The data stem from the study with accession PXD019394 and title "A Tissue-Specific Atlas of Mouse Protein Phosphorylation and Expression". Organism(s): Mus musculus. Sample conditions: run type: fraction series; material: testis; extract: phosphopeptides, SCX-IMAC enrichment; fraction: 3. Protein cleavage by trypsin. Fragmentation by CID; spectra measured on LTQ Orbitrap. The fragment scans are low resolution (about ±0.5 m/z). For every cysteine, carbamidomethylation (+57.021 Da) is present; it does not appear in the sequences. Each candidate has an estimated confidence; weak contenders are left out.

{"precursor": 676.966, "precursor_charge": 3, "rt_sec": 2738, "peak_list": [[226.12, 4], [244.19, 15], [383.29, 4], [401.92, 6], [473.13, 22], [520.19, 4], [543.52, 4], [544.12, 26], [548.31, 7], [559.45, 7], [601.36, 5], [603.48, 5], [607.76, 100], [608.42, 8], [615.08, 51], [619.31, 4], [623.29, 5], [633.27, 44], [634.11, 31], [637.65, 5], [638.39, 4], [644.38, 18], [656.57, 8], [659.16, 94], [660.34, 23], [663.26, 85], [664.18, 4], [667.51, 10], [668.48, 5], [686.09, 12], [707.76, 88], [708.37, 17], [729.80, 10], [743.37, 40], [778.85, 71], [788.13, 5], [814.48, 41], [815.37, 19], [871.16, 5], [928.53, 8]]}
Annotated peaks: y6++ at 383.29, b3 at 401.92, b4 at 473.13, b5 at 544.12, y11++ at 607.76, b6 at 615.08, y12-H3PO4++ at 623.29, precursor-H3PO4+++ at 644.38, b7 at 686.09, y13++ at 707.76, y15-H3PO4++ at 729.80, y14++ at 743.37, y15++ at 778.85, y16++ at 814.48
Match: [+42.0106]-MDLAAAAEPGAGS[+79.9663]QHPEVR (prob. 99%)
Theoretical neutral mass: 2027.8772 Da
Intensity explained: 54%
Backbone bonds with an ion: 7 of 18
Protein match: DNA replication licensing factor MCM6 (Mcm6, P97311)
Residues: 1-19
Species: Mus musculus
Observed mass: 2027.876 Da
Residues whose order the peaks leave open: M1-L3, P9-S13, Q14-R19